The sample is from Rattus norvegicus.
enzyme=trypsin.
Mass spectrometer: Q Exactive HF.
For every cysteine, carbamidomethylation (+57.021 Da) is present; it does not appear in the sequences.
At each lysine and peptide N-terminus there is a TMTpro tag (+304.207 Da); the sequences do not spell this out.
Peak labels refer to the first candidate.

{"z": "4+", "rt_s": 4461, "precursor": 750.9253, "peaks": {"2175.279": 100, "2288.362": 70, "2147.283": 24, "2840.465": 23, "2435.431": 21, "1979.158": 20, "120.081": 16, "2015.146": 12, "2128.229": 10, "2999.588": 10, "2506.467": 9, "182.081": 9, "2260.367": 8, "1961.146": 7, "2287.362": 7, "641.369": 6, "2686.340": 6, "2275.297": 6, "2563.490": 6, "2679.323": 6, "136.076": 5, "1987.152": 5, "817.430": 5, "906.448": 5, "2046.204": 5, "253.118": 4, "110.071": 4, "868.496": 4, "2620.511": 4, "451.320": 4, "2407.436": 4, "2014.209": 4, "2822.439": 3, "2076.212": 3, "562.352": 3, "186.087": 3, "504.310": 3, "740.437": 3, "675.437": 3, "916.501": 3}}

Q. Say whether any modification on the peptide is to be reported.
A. No modifications to list.

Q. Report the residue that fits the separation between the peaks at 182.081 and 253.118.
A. The separation is 71.037, consistent with alanine (A) at residue mass 71.037.

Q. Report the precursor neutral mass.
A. By the relation M = (m/z − 1.00728) × 4, M is 2999.672 Da.

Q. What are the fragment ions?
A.
m/z 182.081: y1
m/z 253.118: y2
m/z 562.352: b3
m/z 675.437: b4
m/z 1979.158: b13
m/z 2076.212: b14
m/z 2175.279: b15
m/z 2288.362: b16
m/z 2435.431: b17
m/z 2506.467: b18
m/z 2563.490: b19
m/z 2620.511: b20
m/z 1961.146: b13-H2O
m/z 2147.283: a15
m/z 2260.367: a16
m/z 2407.436: a17
m/z 186.087: int. GQ
m/z 120.081: Imm-F
m/z 136.076: Imm-Y

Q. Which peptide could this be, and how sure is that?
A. GVTIPYRPKPSSSPVIFAGGQAY
Match confidence: secure, 99%

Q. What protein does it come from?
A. K Homology domain-containing protein (AC128212.1, A0ABK0LEL2), residues 177 to 199 (not unique: other genes encoding it, 1).

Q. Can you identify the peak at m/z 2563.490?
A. The signal at m/z 2563.490 corresponds to b19, namely the first 19 residues (GVTIPYRPKPSSSPVIFAG), charge 1+.